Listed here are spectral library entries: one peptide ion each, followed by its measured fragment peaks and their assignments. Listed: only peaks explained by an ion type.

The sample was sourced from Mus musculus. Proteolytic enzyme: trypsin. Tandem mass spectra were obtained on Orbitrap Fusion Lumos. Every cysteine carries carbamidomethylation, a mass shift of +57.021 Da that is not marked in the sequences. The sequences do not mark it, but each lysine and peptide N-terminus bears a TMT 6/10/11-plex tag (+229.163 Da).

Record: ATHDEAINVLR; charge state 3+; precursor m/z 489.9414
110.071 / 413 <immonium H>, 158.092 / 156 <y(1)-NH3>, 175.118 / 517 <y(1)>, 230.170 / 961 <intact tag>,
270.160 / 342 <b(3)²⁺>, 273.212 / 104 <a(1)>, 301.207 / 246 <b(1)>, 316.114 / 102 <internal DEA>,
374.259 / 182 <a(2)>, 383.189 / 103 <b(5)-H2O²⁺>, 384.244 / 107 <b(2)-H2O>, 392.195 / 546 <b(5)²⁺>,
402.255 / 540 <b(2)>, 427.713 / 389 <b(6)²⁺>, 501.314 / 438 <y(4)>, 539.313 / 135 <b(3)>,
614.398 / 169 <y(5)>, 654.340 / 999 <b(4)>, 685.435 / 226 <y(6)>, 814.477 / 199 <y(7)>,
929.504 / 195 <y(8)>
Estimated confidence: 99%

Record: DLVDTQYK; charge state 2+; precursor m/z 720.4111
136.075 / 69 <immonium Y>, 230.170 / 999 <intact tag>, 345.197 / 542 <b(1)>, 376.275 / 391 <y(1)>,
430.286 / 193 <a(2)>, 458.281 / 505 <b(2)>, 539.338 / 282 <y(2)>, 557.350 / 232 <b(3)>,
650.372 / 87 <y(3)-NH3>, 667.399 / 120 <y(3)>, 672.377 / 702 <b(4)>, 711.406 / 112 <prec-H2O²⁺>,
768.444 / 412 <y(4)>, 773.424 / 174 <b(5)>, 873.490 / 75 <a(6)>, 883.471 / 270 <y(5)>,
901.482 / 278 <b(6)>, 982.535 / 116 <y(6)>, 1095.625 / 170 <y(7)>
Estimated confidence: 99%

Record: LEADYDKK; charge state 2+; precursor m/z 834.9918
230.170 / 999 <intact tag>, 315.259 / 143 <a(1)>, 343.254 / 175 <b(1)>, 376.275 / 229 <y(1)>,
444.301 / 67 <a(2)>, 472.296 / 247 <b(2)>, 506.315 / 135 <y(4)²⁺>, 543.333 / 64 <b(3)>,
599.347 / 68 <y(6)²⁺>, 658.361 / 316 <b(4)>, 663.869 / 46 <y(7)²⁺>, 733.533 / 505 <y(2)>,
825.988 / 46 <prec-H2O²⁺>, 848.558 / 52 <y(3)>, 936.450 / 340 <b(6)>, 1011.623 / 225 <y(4)>,
1126.649 / 85 <y(5)>, 1197.687 / 94 <y(6)>, 1293.708 / 60 <b(7)>, 1326.730 / 167 <y(7)>
Estimated confidence: 99%

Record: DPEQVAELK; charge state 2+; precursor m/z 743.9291
227.102 / 64 <internal PE>, 230.170 / 755 <intact tag>, 345.197 / 999 <b(1)>, 355.161 / 186 <internal PEQ>,
376.275 / 393 <y(1)>, 442.251 / 37 <b(2)>, 454.229 / 53 <internal PEQV>, 489.359 / 349 <y(2)>,
525.267 / 37 <internal PEQVA>, 543.298 / 65 <a(3)>, 571.292 / 213 <b(3)>, 618.402 / 240 <y(3)>,
654.308 / 55 <internal PEQVAE>, 671.356 / 97 <a(4)>, 689.440 / 382 <y(4)>, 699.351 / 395 <b(4)>,
734.923 / 73 <prec-H2O²⁺>, 770.424 / 69 <a(5)>, 788.509 / 189 <y(5)>, 798.419 / 185 <b(5)>,
869.456 / 154 <b(6)>, 899.538 / 66 <y(6)-NH3>, 916.568 / 109 <y(6)>, 998.499 / 225 <b(7)>,
1111.585 / 118 <b(8)>, 1124.653 / 55 <y(8)-H2O>, 1142.662 / 592 <y(8)>
Estimated confidence: 99%